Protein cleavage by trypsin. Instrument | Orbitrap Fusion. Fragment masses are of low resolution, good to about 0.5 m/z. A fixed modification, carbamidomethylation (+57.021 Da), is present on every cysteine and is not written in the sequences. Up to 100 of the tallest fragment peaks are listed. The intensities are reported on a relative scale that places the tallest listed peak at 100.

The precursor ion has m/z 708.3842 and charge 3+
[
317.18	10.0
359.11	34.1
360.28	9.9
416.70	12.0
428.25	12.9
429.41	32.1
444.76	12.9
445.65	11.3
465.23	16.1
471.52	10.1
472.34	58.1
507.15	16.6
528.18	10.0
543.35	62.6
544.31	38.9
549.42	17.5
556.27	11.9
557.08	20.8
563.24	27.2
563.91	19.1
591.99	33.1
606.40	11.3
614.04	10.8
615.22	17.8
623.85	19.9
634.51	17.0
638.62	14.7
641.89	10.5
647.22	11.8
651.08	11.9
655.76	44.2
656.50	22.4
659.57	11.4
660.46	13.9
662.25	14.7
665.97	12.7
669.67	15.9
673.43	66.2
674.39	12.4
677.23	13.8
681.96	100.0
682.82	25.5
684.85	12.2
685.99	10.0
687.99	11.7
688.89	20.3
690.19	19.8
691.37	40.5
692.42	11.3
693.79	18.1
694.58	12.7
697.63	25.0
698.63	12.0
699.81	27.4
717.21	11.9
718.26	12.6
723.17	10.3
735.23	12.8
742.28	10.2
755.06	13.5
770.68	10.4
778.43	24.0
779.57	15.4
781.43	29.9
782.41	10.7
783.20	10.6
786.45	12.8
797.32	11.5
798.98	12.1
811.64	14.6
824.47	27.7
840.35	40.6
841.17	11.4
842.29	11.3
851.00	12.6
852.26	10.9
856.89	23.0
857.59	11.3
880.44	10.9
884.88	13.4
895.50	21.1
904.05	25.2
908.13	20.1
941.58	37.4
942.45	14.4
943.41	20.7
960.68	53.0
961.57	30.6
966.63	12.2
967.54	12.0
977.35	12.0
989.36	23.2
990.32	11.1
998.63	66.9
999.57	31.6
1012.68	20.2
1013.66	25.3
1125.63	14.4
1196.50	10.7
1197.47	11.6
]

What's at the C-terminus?
K, that is, lysine.

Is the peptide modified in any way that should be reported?
The answer is no.

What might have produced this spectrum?
VALNEKDEIIGYSFVQLGK
Estimated probability: 99%
Not ruled out: none close

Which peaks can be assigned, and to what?
317.18 y3, 691.37 y6, 778.43 y7, 941.58 y8, 998.63 y9, 556.27 y10++, 735.23 y13++, 798.98 y14++, 977.35 y17++, 1125.63 b10, 563.24 b10++, 591.99 b11++, 717.21 b13++, 840.35 b15++, 904.05 b16++, 960.68 b17++, 989.36 b18++, 673.43 b12++ or y6-H2O, 1012.68 y18++ or b9, 692.42 y6 13C, 779.57 y7 13C, 942.45 y8 13C, 999.57 y9 13C

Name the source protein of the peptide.
NifU homolog involved in Fe-S cluster formation (B2M23_11430, A0AAC9W3I2), residues 175 to 193.